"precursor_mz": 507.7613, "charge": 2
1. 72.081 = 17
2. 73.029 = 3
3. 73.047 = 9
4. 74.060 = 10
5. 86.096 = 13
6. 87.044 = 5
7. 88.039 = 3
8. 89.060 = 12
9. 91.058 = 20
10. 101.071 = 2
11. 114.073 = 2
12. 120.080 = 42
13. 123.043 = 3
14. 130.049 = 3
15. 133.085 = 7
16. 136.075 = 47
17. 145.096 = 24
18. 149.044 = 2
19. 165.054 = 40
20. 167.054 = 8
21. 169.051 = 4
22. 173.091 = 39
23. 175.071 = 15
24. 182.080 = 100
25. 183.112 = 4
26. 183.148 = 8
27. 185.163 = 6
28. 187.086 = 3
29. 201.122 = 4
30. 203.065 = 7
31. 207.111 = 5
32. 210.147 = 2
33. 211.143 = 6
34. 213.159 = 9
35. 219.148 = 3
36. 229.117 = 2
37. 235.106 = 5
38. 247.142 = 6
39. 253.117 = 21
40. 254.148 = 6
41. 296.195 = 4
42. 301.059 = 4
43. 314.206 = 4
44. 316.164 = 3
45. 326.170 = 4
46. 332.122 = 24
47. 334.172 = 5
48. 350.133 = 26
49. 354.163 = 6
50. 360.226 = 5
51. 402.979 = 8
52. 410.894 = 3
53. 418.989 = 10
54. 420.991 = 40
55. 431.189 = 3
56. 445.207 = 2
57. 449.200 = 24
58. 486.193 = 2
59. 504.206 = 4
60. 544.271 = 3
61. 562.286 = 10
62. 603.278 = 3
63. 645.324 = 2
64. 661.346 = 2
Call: DSFVLVTAY, secure, 99%
Modifications: none; Elemental formula: C48H71N9O15; Monoisotopic mass: 1013.5070 Da; Precursor error: +1.1 ppm; Intensity explained: 68%; Species: Homo sapiens; Residues whose order the peaks leave open: D1-S2
Peak identities: y1 = 182.080; y2 = 253.117; y3 = 354.163; b2 = 203.065; b3 = 350.133; b4 = 449.200; b5 = 562.286; b6 = 661.346; y2-H2O = 235.106; b3-H2O = 332.122; b4-H2O = 431.189; b5-H2O = 544.271; a1 = 88.039; a2 = 175.071; int TA-CO = 145.096; int TA = 173.091; int VT-H2O = 183.112; int VL-CO = 185.163; int VT = 201.122; int VL = 213.159; int FV-CO = 219.148; int FV = 247.142; int LVT-H2O = 296.195; int LVT = 314.206; int SFV-H2O = 316.164; int SFV = 334.172; int FVL = 360.226; immonium V = 72.081; immonium T = 74.060; immonium L/I = 86.096; immonium F = 120.080; immonium Y = 136.075

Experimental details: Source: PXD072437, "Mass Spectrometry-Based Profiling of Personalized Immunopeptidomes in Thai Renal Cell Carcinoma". The sample originates from Homo sapiens. The peptides were not produced by a protease digestion step. Recorded on Q Exactive HF.